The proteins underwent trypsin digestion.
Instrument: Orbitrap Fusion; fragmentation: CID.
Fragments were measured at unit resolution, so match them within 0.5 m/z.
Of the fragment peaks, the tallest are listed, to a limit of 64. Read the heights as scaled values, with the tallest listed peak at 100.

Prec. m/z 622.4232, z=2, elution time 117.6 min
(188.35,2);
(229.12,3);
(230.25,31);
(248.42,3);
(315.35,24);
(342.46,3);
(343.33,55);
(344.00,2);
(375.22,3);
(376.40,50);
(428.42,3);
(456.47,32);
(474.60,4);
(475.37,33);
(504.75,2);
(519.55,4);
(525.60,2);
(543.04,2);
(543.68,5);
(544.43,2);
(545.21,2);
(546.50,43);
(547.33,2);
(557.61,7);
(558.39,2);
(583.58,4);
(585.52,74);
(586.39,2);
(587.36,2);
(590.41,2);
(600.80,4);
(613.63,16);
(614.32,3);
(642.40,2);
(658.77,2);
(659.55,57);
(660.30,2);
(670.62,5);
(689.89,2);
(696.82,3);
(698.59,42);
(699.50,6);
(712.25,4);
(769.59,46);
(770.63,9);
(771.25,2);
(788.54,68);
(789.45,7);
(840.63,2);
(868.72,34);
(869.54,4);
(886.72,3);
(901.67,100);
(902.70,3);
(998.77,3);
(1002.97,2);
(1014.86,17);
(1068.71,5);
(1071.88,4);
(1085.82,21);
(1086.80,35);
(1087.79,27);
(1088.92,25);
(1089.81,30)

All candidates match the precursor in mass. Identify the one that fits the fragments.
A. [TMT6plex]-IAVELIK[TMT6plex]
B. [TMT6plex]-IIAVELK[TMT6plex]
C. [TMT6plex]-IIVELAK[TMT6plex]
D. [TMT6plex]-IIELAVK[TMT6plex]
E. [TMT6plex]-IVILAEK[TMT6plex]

D.

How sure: very strong, 99%
Peak assignments: a(1) 315.35 | b(1) 343.33 | y(1) 376.40 | a(2) 428.42 | b(2) 456.47 | y(2) 475.37 | y(3) 546.50 | y(3)+i 547.33 | a(3) 557.61 | b(3) 585.52 | b(3)+i 586.39 | prec-18(2+) 613.63 | y(4) 659.55 | a(4) 670.62 | b(4) 698.59 | b(4)+i 699.50 | b(5) 769.59 | y(5) 788.54 | y(5)+i 789.45 | a(6) 840.63 | b(6) 868.72 | b(6)+i 869.54 | y(6) 901.67 | y(6)+i 902.70